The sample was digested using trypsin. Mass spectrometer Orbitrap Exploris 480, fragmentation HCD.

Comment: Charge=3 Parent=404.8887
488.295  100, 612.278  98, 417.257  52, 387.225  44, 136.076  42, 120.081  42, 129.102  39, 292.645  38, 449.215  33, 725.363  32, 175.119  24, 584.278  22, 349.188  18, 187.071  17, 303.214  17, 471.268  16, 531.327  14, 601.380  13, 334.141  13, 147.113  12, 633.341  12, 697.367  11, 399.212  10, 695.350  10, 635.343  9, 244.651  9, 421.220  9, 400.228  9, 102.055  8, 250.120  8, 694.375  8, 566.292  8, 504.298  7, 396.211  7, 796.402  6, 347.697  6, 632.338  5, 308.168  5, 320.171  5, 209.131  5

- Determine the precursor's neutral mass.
  First m/z − 1.00728, then × 3: 1211.644 Da.

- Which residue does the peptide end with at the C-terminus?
  Residue: arginine (R).

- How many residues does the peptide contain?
  The peptide has 9 residues.

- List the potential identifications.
  YREYLANKR
Conf.: very strong, 99%

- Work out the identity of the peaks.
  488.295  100 y4, 612.278  98 b4, 417.257  52 y3, 387.225  44 ?, 136.076  42 imm Y, 120.081  42 ?, 129.102  39 ?, 292.645  38 ?, 449.215  33 b3, 725.363  32 b5, 175.119  24 y1, 584.278  22 ?, 349.188  18 ?, 187.071  17 ?, 303.214  17 y2, 471.268  16 y4-17, 531.327  14 ?, 601.380  13 y5, 334.141  13 ?, 147.113  12 ?, 633.341  12 ?, 697.367  11 a5, 399.212  10 precursor-17^3+, 695.350  10 ?, 635.343  9 ?, 244.651  9 y4^2+, 421.220  9 a3, 400.228  9 y3-17, 102.055  8 imm E, 250.120  8 ?, 694.375  8 ?, 566.292  8 ?, 504.298  7 ?, 396.211  7 ?, 796.402  6 b6, 347.697  6 ?, 632.338  5 ?, 308.168  5 ?, 320.171  5 b2, 209.131  5 y3^2+